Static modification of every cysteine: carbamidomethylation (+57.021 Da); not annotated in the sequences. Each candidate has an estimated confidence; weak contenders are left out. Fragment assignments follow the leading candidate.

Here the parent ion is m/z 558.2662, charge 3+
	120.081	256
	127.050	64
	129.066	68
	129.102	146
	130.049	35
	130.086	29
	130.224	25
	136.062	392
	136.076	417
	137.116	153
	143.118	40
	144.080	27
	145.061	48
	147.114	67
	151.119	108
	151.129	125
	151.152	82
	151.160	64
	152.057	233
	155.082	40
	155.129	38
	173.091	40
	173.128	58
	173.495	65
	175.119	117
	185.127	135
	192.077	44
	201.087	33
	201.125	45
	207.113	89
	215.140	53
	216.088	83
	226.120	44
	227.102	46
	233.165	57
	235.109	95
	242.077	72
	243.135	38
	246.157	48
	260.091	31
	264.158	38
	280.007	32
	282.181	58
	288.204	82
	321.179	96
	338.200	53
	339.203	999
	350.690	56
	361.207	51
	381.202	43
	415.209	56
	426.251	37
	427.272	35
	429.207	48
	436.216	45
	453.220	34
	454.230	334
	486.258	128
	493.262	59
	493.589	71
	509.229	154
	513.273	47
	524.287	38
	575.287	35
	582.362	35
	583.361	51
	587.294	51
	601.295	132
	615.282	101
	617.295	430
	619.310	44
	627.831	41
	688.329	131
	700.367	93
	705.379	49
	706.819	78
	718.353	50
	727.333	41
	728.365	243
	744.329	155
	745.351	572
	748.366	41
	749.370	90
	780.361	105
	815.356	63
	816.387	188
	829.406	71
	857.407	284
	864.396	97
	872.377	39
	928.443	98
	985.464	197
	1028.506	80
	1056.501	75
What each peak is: 185.127 = y1; 282.181 = y2; 339.203 = y3; 454.230 = y4; 617.295 = y5; 688.329 = y6; 745.351 = y7; 816.387 = y8; 706.819 = y13++; 780.361 = y14++; 427.272 = b3; 728.365 = b6; 857.407 = b7; 429.207 = b7++; 928.443 = b8; 985.464 = b9; 1056.501 = b10; 436.216 = y4-H2O; 727.333 = y7-H2O; 524.287 = b4-H2O; 233.165 = a2; 700.367 = a6; 829.406 = a7; 1028.506 = a10; 129.066 = AG internal; 155.082 = GP internal; 173.091 = EA-CO internal; 201.087 = EA internal; 207.113 = AY-CO internal; 235.109 = AY internal; 120.081 = F immonium; 136.076 = Y immonium
Candidate: IFR(+10.01)DGEEAGAYDGPR(+10.01) (prob. 0.99)
Theoretical neutral mass: 1671.7756 Da; Error: +0.7 ppm; Protein match: Protein disulfide-isomerase A3 (PDIA3, P30101); Residues: 105-119; Order not shown by the fragments: D4-E6

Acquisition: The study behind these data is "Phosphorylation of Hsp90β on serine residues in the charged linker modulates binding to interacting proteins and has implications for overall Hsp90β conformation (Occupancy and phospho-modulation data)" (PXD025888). Sample: Homo sapiens. Mass spectrometer used: Orbitrap Fusion.